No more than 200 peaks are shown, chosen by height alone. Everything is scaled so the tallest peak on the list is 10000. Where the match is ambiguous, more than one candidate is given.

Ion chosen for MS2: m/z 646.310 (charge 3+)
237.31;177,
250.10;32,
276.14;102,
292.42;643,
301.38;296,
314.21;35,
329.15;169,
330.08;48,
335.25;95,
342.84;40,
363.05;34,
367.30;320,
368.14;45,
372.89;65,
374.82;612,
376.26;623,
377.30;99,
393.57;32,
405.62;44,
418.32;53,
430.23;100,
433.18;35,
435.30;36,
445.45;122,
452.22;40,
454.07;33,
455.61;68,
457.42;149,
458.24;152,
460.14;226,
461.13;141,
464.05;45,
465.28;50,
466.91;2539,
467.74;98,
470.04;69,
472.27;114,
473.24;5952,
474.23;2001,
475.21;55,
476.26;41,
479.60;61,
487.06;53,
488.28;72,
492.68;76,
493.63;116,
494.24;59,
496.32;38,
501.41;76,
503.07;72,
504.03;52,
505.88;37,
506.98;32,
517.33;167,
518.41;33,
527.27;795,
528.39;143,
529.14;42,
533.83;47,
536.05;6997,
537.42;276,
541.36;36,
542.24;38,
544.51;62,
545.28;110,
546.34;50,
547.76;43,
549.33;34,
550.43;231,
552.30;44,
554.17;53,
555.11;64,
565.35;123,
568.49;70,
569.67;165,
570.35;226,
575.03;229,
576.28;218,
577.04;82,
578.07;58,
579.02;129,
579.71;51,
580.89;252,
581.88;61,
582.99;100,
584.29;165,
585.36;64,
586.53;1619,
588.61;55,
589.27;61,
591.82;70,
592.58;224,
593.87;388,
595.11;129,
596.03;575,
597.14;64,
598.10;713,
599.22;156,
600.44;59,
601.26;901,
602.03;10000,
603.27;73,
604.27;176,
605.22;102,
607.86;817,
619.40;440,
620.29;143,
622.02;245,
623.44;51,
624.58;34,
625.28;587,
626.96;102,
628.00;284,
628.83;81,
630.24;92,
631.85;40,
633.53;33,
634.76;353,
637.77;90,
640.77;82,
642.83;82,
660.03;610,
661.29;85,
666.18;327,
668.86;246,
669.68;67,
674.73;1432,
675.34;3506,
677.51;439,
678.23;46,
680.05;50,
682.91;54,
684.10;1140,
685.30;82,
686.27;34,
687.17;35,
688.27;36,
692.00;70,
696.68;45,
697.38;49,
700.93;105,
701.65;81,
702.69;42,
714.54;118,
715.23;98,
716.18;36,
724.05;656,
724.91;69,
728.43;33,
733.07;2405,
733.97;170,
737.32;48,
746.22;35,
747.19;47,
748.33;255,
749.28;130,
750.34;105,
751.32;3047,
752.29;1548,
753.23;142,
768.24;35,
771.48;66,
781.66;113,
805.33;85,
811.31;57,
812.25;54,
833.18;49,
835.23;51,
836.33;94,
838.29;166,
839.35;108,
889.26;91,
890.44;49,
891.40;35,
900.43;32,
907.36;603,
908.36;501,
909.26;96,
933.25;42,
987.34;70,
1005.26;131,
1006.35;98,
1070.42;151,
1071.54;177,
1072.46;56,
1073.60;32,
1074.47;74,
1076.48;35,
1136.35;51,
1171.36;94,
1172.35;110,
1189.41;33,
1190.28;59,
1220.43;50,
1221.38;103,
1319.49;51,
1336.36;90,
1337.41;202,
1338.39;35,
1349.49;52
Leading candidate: [TMT6plex]-VTSSM[Oxidation]SS[Phospho]PSM[Oxidation]QPK[TMT6plex] - 90% or [TMT6plex]-VTSSM[Oxidation]SSPS[Phospho]M[Oxidation]QPK[TMT6plex] - 5%
The fragments leave the site open.
Modifications: a TMT 6/10/11-plex tag on the N-terminus, oxidation on M5, phosphorylation on S7, oxidation on M10 and a TMT 6/10/11-plex tag on K13; Calculated monoisotopic mass: 1935.9089 Da; Matched intensity: 36%; Cleavages seen: 7 of 12; Protein: Liprin-alpha-1 (PPFIA1, Q13136); Species: Homo sapiens; Measured neutral mass: 1935.908 Da; Stretches of unproven order: V1-M5, P8-S9
Ions assigned, assuming the first: y1+ 376.26, y2+ 473.24, y3+ 601.26, y4+ 748.33, y4++ 374.82, y6++ 466.91, y7++ 550.43, y8++ 593.87, b5+ 751.32, b10++ 668.86, b11++ 733.07, b7-H3PO4+ 907.36, b11-H3PO4++ 684.10, b9-H2O++ or b4-H2O+ 586.53, y1+ 13C 377.30, y2+ 13C 474.23, y4+ 13C 749.28, b5+ 13C 752.29

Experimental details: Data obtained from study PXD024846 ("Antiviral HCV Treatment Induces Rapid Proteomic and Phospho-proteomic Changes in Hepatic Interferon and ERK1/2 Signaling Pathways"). In terms of species, the sample is from Homo sapiens. Conditions of this sample: material: liver biopsy; clinical group: chronic hepatitis C virus infection; treatment: before and after direct-acting antiviral therapy mixed in TMT plex. Mass spectrometer used: Orbitrap Fusion. Fragment m/z values are accurate only to about 0.5.